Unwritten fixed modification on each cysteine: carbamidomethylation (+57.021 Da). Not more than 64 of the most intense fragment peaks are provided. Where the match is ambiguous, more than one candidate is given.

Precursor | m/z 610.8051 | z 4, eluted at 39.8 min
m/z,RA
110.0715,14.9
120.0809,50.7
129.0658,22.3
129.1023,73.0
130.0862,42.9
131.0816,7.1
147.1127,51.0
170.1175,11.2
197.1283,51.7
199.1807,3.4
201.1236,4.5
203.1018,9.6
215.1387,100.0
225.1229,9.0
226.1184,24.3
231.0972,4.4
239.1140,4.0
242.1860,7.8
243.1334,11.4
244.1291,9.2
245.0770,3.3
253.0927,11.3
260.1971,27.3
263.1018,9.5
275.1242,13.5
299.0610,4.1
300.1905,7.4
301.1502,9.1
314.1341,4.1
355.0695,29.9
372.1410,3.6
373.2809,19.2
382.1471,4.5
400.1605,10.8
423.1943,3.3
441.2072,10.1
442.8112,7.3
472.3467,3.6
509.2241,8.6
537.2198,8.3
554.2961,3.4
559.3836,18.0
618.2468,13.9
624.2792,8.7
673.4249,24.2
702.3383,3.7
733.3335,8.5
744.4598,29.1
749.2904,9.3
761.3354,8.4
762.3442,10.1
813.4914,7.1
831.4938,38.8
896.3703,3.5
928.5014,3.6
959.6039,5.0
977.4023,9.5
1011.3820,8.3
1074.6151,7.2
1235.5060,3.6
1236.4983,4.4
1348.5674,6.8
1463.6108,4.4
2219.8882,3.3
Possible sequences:
* EIFDHHTEEDIDKSANSVLIK, 99%
Formula: C106H166N28O38 | Share of listed intensity explained: 70% | Protein: Outer kinetochore KNL1 complex subunit KNL1 (KNL1, Q8NG31) | Protein positions: 1818-1838 | Observed mass: 2439.191 Da | Residues whose order the peaks leave open: E1-I2, F3-I11, D12-K13
Assignments:
110.0715,imm(H)
120.0809,imm(F)
129.1023,y1-H2O
130.0862,y1-NH3
147.1127,y1
203.1018,internal TE-CO
215.1387,a2
225.1229,b2-H2O
231.0972,internal TE
239.1140,internal HT
242.1860,y2-H2O
243.1334,b2
244.1291,internal DK
245.0770,internal ED
253.0927,internal DH
260.1971,y2
263.1018,internal FD
275.1242,internal HH
300.1905,internal SVL
301.1502,internal NSV
373.2809,y3
400.1605,internal FDH
472.3467,y4
537.2198,internal FDHH
559.3836,y5
618.2468,b10-H2O(2+)
624.2792,b5-H2O
673.4249,y6
744.4598,y7
761.3354,b6-H2O
831.4938,y8
1074.6151,y10
1235.5060,b10-H2O
1463.6108,b12-H2O

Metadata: Biological source: Homo sapiens. The sample was digested using trypsin. Fragment ions were generated by HCD.